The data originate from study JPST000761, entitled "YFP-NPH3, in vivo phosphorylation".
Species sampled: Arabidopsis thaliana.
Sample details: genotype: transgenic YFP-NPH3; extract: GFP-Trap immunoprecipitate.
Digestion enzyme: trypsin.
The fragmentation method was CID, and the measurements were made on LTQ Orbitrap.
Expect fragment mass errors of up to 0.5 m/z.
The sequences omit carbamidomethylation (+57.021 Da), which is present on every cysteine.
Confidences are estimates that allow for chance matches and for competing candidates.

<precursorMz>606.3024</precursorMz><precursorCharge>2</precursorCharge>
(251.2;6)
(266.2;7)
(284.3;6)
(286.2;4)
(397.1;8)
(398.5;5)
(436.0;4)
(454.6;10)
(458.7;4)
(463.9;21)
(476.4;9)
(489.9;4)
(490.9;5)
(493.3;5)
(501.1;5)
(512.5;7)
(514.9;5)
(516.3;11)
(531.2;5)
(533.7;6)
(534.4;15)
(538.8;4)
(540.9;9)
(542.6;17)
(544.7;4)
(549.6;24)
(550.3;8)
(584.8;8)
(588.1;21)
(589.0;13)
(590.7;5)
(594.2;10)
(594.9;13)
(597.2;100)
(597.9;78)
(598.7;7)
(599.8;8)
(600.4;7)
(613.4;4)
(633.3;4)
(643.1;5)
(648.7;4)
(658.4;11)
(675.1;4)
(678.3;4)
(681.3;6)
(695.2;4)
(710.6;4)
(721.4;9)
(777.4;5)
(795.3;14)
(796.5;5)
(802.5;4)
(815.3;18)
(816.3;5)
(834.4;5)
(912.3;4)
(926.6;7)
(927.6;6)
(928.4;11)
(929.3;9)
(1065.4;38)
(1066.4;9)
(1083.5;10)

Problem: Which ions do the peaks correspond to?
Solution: 397.1: y3; 534.4: y4; 681.3: y5; 795.3: y6; 463.9: y7^2; 549.6: y9^2; 286.2: b3; 531.2: b5; 678.3: b6; 815.3: b7; 928.4: b8; 1065.4: b9; 266.2: y2-H2O; 516.3: y4-H2O; 777.4: y6-H2O; 540.9: y9-H2O^2; 597.2: parent-H2O^2; 816.3: b7 M+1; 1066.4: b9 M+1

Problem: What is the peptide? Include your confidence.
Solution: IGDMNFHLHK
How sure: confident

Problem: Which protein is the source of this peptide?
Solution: Root phototropism protein 3 (RPT3, Q9FMF5), residues 60 to 69 (shared; other genes: 3).

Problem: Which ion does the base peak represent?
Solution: m/z 597.2 = parent-H2O^2; the whole peptide after loss of water.